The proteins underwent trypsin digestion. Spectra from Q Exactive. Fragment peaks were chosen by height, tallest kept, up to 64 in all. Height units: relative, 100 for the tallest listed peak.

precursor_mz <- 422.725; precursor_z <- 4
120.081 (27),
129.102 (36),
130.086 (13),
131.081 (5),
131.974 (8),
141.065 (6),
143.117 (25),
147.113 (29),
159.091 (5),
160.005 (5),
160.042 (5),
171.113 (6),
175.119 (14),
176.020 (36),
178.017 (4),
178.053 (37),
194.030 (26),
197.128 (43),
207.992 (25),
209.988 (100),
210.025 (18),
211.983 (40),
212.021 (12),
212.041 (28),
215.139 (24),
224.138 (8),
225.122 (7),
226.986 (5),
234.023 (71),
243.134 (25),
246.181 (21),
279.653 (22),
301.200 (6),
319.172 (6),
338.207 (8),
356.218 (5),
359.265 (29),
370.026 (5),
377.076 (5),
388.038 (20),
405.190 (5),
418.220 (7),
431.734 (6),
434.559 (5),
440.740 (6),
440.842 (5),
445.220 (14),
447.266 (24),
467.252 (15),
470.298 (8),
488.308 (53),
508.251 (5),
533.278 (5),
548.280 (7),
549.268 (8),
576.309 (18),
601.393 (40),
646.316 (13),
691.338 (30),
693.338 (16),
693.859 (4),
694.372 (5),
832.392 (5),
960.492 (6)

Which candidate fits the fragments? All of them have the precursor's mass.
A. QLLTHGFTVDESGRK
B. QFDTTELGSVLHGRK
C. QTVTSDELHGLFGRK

A = QLLTHGFTVDESGRK. Matched b and y ions stand at 8 for A, 2 for B and 2 for C.

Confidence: high, 99%
Peak annotations: 129.10 [y1-H2O]; 691.34 [y6]; 147.11 [y1]; 120.08 [Imm-F]; 447.27 [y4]; 279.65 [y5-H2O++]; 576.31 [y5]; 693.34 [b13++]; 445.22 [y12+++]; 130.09 [y1-NH3]; 224.14 [y4++]; 338.21 [b3-NH3]; 225.12 [b2-NH3]; 418.22 [prec-H2O++++]; 548.28 [y10++]; 440.74 [b8-H2O++]